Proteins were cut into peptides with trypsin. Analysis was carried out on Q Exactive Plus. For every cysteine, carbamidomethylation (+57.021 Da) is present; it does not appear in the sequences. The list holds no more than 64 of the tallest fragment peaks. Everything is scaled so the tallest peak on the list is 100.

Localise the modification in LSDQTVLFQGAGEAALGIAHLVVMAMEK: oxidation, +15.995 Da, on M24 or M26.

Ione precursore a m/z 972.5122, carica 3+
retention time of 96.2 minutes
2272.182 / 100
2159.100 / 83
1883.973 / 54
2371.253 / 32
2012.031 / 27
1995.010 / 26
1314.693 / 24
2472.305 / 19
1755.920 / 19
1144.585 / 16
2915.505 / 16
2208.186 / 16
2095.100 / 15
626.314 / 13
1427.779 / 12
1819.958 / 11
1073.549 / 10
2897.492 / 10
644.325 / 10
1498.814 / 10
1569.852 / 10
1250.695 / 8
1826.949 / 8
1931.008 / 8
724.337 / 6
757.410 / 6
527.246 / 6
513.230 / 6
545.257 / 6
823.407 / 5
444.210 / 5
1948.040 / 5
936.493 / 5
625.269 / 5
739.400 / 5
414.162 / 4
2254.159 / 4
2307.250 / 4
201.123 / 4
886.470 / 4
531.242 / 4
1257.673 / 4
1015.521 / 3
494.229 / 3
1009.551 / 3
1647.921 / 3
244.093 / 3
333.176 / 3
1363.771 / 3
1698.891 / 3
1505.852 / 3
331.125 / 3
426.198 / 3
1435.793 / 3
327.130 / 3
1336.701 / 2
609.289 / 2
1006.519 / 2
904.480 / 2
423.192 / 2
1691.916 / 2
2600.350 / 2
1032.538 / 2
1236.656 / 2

Answer: M26 (LSDQTVLFQGAGEAALGIAHLVVMAM[+15.9949]EK). With the modification on M26 there is a fit to y3 at 423.192 and y4 at 494.229; with it on M24 there is not.

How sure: almost certain
Matched peaks:
* 423.19 = y3
* 494.23 = y4
* 625.27 = y5
* 724.34 = y6
* 823.41 = y7
* 936.49 = y8
* 1073.55 = y9
* 1144.59 = y10
* 1257.67 = y11
* 1314.69 = y12
* 1427.78 = y13
* 1498.81 = y14
* 1569.85 = y15
* 1698.89 = y16
* 1755.92 = y17
* 1826.95 = y18
* 1883.97 = y19
* 2012.03 = y20
* 1006.52 = y20(2+)
* 2159.10 = y21
* 2272.18 = y22
* 2371.25 = y23
* 2472.31 = y24
* 1236.66 = y24(2+)
* 2600.35 = y25
* 201.12 = b2
* 444.21 = b4
* 545.26 = b5
* 644.33 = b6
* 757.41 = b7
* 904.48 = b8
* 1032.54 = b9
* 1009.55 = y9-64
* 1250.70 = y12-64
* 1363.77 = y13-64
* 1505.85 = y15-64
* 1691.92 = y17-64
* 1948.04 = y20-64
* 1995.01 = y20-17
* 2095.10 = y21-64
* 2208.19 = y22-64
* 2254.16 = y22-18
* 2307.25 = y23-64
* 426.20 = b4-18
* 527.25 = b5-18
* 626.31 = b6-18
* 739.40 = b7-18
* 886.47 = b8-18
* 2915.51 = precursor
* 244.09 = int DQ
* 331.13 = int SDQ